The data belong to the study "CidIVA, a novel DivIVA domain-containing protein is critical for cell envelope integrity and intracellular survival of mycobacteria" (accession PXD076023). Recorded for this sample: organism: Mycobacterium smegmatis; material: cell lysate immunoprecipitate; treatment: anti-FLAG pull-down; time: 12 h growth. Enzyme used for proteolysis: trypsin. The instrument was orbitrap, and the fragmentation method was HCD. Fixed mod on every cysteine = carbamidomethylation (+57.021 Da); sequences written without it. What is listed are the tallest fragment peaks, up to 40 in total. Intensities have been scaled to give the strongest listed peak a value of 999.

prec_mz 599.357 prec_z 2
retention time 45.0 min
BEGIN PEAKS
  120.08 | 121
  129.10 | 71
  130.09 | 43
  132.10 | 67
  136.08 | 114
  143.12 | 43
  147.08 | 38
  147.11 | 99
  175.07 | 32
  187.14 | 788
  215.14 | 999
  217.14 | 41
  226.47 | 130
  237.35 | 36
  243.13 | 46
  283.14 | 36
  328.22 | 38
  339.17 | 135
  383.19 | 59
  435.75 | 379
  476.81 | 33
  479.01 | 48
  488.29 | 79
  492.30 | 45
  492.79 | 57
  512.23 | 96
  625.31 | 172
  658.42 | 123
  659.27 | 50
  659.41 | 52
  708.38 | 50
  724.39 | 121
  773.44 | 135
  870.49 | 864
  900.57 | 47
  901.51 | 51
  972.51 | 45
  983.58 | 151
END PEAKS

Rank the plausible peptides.
TLLPDAVELVK
How sure: 99%

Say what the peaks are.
{"129.10": "y1-H2O", "130.09": "y1-NH3", "147.11": "y1", "187.14": "a2", "215.14": "b2", "243.13": "internal EL", "328.22": "b3", "383.19": "internal PDAV", "435.75": "y8²⁺", "492.30": "y9²⁺", "512.23": "internal PDAVE", "658.42": "y6", "773.44": "y7", "870.49": "y8", "983.58": "y9"}

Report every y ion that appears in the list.
y1, y6, y7, y8 and y9.

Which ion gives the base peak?
It is b2 at m/z 215.14: the first 2 residues (TL), charge 1+.